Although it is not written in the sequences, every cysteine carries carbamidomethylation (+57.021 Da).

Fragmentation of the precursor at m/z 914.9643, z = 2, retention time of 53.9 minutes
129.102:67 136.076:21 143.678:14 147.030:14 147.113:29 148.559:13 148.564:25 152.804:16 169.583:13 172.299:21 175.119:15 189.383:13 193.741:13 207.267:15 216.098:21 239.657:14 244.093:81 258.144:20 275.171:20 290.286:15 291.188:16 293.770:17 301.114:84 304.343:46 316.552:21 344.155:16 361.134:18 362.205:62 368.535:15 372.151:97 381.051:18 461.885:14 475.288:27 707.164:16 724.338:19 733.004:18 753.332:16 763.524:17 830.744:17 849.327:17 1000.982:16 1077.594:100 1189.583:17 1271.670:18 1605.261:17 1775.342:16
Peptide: NEGAVSGHPGSTFLLSQK (prob. 0.99)
Molecular formula: C79H125N23O27
Share of listed intensity explained: 53%
Bond coverage: 9 of 17
Observed mass: 1827.914 Da
Residues the ladder does not order: N1-E2, V5-S6, G7-H8, P9-L14
Annotation:
129.102,y1-H2O
147.113,y1
216.098,a2
244.093,b2
258.144,y2-NH3
275.171,y2
301.114,b3
344.155,a4
362.205,y3
372.151,b4
475.288,y4
1077.594,y10
1271.670,y12

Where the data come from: Proteins were proteolysed with trypsin. The instrument was Q Exactive.